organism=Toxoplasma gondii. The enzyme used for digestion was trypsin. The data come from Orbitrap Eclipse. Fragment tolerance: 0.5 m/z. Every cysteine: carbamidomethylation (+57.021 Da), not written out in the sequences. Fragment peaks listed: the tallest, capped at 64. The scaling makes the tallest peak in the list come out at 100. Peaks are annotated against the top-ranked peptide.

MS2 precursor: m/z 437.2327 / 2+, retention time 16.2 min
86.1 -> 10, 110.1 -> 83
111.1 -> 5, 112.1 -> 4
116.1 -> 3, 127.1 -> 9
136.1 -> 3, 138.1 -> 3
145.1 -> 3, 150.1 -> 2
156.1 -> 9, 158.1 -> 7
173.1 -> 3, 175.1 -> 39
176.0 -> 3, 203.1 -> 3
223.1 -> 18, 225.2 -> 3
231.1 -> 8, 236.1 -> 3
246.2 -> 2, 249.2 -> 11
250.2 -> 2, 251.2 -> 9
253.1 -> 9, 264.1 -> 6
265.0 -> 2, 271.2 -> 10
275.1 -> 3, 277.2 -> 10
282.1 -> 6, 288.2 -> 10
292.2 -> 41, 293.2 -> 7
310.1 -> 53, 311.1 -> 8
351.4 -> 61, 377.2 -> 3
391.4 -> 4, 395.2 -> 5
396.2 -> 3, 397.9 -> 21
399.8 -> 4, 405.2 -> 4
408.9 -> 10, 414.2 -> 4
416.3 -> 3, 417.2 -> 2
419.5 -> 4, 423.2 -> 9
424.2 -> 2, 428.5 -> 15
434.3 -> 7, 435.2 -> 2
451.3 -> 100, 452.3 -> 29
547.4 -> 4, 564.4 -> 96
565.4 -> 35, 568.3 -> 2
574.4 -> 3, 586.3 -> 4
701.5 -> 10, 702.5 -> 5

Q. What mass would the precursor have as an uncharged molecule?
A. 872.451 Da, calculated as (m/z − 1.00728) × 2.

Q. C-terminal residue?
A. Arginine, i.e. R.

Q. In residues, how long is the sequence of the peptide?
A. Residues: 7.

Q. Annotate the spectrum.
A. [(86.1, "immonium L/I"), (110.1, "immonium H"), (136.1, "immonium Y"), (145.1, "a2"), (158.1, "y1-NH3"), (173.1, "b2"), (175.1, "y1"), (271.2, "y2-NH3"), (282.1, "a3"), (288.2, "y2"), (292.2, "b3-H2O"), (310.1, "b3"), (351.4, "y5++"), (395.2, "a4"), (405.2, "b4-H2O"), (408.9, "y6++"), (423.2, "b4"), (424.2, "b4 isotope"), (428.5, "prec-H2O++"), (434.3, "y3-NH3"), (435.2, "y3-NH3 isotope"), (451.3, "y3"), (452.3, "y3 isotope"), (547.4, "y4-NH3"), (564.4, "y4"), (565.4, "y4 isotope"), (568.3, "b5-H2O"), (586.3, "b5"), (701.5, "y5"), (702.5, "y5 isotope")]

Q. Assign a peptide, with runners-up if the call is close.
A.
1. GDHIYIR, 0.99

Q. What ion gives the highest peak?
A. m/z 451.3 is y3: the last 3 residues (YIR), charge 1+.

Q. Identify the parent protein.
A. Myosin H (TGME49_243250, A0A125YQD4), residues 1274 to 1280.

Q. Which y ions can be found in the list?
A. y1, y2, y3, y4, y5 and y6.

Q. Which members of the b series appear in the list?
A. b2, b3, b4 and b5.